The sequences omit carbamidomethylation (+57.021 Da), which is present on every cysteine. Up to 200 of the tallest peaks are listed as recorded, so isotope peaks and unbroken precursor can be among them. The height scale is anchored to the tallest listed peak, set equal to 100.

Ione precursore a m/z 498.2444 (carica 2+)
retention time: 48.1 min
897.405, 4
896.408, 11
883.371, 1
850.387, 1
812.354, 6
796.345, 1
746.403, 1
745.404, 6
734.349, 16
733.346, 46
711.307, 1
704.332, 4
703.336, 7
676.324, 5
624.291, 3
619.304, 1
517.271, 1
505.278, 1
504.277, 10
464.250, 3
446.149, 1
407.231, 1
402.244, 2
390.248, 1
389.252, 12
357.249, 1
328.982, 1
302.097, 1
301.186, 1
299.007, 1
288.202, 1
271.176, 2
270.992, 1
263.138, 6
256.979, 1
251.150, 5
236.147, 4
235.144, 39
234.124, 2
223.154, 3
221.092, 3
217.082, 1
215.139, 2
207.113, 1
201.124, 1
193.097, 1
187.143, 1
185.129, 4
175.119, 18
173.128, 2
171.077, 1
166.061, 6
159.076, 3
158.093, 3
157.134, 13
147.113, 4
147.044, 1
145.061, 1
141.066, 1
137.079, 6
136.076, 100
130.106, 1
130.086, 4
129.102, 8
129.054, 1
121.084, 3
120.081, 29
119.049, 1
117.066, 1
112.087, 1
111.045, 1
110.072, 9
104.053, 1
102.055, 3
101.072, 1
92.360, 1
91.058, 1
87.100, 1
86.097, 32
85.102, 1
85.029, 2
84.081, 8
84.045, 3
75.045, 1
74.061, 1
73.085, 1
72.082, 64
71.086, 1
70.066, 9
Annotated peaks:
- y1, 175.119
- y2, 288.202
- y3, 389.252
- y4, 504.277
- y5, 619.304
- y6, 676.324
- y7, 733.346
- y8, 896.408
- b2, 263.138
- y1-NH3, 158.093
- y2-NH3, 271.176
- a2, 235.144
- TL-CO internal, 187.143
- YG-CO internal, 193.097
- TL internal, 215.139
- DT internal, 217.082
- YG internal, 221.092
- imm. V, 72.082
- imm. T, 74.061
- imm. L/I, 86.097
- imm. R-NH3, 112.087
- imm. Y, 136.076
- imm. V+i, 73.085
- imm. L/I+i, 87.100
- imm. Y+i, 137.079
- a2+i, 236.147
- y4+i, 505.278
- y7+i, 734.349
- y8+i, 897.405
Candidates, best first:
- VYGGDDTLR (confidence 99%)
Modifications: none
Monoisotopic mass: 994.4720 Da
Error: +2.3 ppm
Backbone bonds with an ion: 8 of 8
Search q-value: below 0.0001

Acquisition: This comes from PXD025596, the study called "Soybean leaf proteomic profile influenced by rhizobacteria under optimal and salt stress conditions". Species sampled: Glycine max. Sample conditions: material: leaf; setting: growth chamber, vermiculite; time: 28 days after planting. Digestion was done with trypsin. Source instrument: Q Exactive HF.